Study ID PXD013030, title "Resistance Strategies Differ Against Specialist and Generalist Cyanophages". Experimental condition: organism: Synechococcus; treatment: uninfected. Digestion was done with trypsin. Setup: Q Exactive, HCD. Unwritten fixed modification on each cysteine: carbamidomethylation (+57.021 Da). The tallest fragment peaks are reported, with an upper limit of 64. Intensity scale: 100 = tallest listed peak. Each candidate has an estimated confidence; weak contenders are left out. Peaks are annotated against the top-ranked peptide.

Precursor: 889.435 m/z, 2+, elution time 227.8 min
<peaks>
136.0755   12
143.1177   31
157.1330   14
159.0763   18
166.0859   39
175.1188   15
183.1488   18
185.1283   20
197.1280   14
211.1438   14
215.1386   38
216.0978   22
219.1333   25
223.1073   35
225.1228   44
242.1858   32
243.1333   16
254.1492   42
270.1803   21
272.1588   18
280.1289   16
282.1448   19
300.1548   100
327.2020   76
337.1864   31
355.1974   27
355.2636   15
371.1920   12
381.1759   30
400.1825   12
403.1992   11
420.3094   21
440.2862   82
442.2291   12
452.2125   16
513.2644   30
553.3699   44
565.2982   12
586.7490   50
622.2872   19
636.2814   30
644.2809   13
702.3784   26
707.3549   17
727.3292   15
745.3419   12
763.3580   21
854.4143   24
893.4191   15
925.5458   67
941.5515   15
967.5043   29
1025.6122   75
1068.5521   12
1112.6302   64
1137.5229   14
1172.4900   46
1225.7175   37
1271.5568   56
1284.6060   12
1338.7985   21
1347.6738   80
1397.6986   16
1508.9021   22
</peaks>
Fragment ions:
* 166.0859 = y1
* 215.1386 = a2
* 216.0978 = internal-TGG
* 223.1073 = y2
* 225.1228 = b2-H2O
* 243.1333 = b2
* 272.1588 = a3
* 280.1289 = y3
* 282.1448 = b3-H2O
* 300.1548 = b3
* 381.1759 = y4
* 707.3549 = internal-PIIMHD
* 893.4191 = y8
* 1284.6060 = b11
* 1347.6738 = y12
* 1397.6986 = b12
Best match: ELGMPIIMHDFITGGF
Estimated confidence: 0.99
Other possibilities: none found
Modifications: none
Share of listed intensity explained: 28%
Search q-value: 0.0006
Observed mass: 1776.855 Da